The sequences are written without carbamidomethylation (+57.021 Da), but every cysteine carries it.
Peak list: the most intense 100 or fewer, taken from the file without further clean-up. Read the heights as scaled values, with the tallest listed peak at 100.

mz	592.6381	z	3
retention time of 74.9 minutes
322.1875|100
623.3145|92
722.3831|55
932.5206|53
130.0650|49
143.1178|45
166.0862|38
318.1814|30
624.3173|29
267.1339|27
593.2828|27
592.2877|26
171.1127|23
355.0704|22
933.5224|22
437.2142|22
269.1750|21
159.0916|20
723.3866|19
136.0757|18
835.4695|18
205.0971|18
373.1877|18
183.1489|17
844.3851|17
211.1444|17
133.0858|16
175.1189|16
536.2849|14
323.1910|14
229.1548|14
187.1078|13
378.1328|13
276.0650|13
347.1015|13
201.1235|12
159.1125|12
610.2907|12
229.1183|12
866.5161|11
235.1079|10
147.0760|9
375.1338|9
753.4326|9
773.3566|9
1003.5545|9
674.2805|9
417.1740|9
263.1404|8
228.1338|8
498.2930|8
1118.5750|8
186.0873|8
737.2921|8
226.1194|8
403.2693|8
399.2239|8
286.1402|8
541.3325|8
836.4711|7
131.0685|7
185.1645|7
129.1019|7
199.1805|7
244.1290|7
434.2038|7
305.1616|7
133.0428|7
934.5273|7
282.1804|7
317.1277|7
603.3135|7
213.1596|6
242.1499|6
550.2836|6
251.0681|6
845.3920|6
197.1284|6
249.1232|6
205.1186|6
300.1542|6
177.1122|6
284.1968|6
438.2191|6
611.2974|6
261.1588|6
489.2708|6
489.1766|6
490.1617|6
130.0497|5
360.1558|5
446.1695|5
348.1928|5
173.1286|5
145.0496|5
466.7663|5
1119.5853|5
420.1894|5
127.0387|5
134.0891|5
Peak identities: {"175.1189": "y(1)+", "322.1875": "y(2)+", "437.2142": "y(3)+", "536.2849": "y(4)+", "623.3145": "y(5)+", "722.3831": "y(6)+", "835.4695": "y(7)+", "932.5206": "y(8)+", "466.7663": "y(8)++", "1003.5545": "y(9)+", "1118.5750": "y(10)+", "171.1127": "b(2)+", "284.1968": "b(3)+", "399.2239": "b(4)+", "498.2930": "b(5)+", "773.3566": "b(7)+", "844.3851": "b(8)+", "305.1616": "y(2)-NH3+", "420.1894": "y(3)-NH3+", "143.1178": "a(2)+", "282.1804": "internal-APL", "347.1015": "internal-CDA", "375.1338": "internal-DVC", "446.1695": "internal-VCDA", "490.1617": "internal-DVCD", "133.0428": "imm C(cam)", "323.1910": "y(2)+ 13C", "438.2191": "y(3)+ 13C", "624.3173": "y(5)+ 13C", "723.3866": "y(6)+ 13C", "836.4711": "y(7)+ 13C", "845.3920": "b(8)+ 13C", "933.5224": "y(8)+ 13C", "934.5273": "y(8)+ 13C2", "1119.5853": "y(10)+ 13C"}
Interpretation: GILDVCDAPLVSVDFR (99%)
Calculated mass: 1774.8924 Da | Intensity explained: 47% | Order not fixed by the main ion series: G1-I2

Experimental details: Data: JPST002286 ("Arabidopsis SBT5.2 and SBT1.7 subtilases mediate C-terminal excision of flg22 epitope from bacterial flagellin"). Sample details: organism: Arabidopsis thaliana; strain: Columbia; material: leaf apoplastic fluid; genotype: wild type; extract: Lys-C/trypsin digest. Peptides were generated by digestion with trypsin. Which instrument and fragmentation? Q Exactive and HCD.